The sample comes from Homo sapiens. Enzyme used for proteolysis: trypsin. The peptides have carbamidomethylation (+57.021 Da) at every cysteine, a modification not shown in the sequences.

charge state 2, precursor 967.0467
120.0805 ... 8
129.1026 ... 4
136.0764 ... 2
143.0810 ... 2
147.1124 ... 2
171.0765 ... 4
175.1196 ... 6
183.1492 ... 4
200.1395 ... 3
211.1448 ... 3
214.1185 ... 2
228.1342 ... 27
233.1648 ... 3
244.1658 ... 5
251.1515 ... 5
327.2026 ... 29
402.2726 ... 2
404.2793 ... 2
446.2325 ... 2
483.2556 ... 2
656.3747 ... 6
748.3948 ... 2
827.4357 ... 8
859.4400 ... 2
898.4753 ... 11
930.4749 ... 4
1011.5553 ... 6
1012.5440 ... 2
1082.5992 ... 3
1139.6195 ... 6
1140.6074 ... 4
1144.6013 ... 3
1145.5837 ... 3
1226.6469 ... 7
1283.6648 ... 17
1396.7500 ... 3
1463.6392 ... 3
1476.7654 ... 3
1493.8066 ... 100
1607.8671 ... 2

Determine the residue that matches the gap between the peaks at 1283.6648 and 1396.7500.
The gap is 113.0852, which matches leucine or isoleucine (L/I), residue mass 113.0841.

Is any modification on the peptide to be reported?
None to report.

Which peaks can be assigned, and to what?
{"y1 +R": 175.12, "y4 +GVD": 446.23, "y6 +PL": 656.37, "y8 +GN": 827.44, "y9 +A": 898.48, "y10 +I": 1011.56, "y11 +A": 1082.60, "y12 +G": 1139.62, "y13 +S": 1226.65, "y14 +G": 1283.66, "y15 +L": 1396.75, "y16 +P": 1493.81, "b2 +IN": 228.13, "b3 +V": 327.20, "y16-NH3": 1476.77, "a2": 200.14, "internal LP-CO": 183.15, "internal LP": 211.14, "internal NV": 214.12, "internal PLGSGA": 483.26}

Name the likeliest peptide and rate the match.
INVLPLGSGAIAGNPLGVDR
Confidence in the match: confident
Could also be: none in contention
Further peaks fit a co-eluting peptide: FLDGNELTLADCNLLPK, 2+, precursor 966.99. Ions: y1 147.11, y2 244.17, y7 859.44, y8 930.47, y10 1144.60, b13 1463.64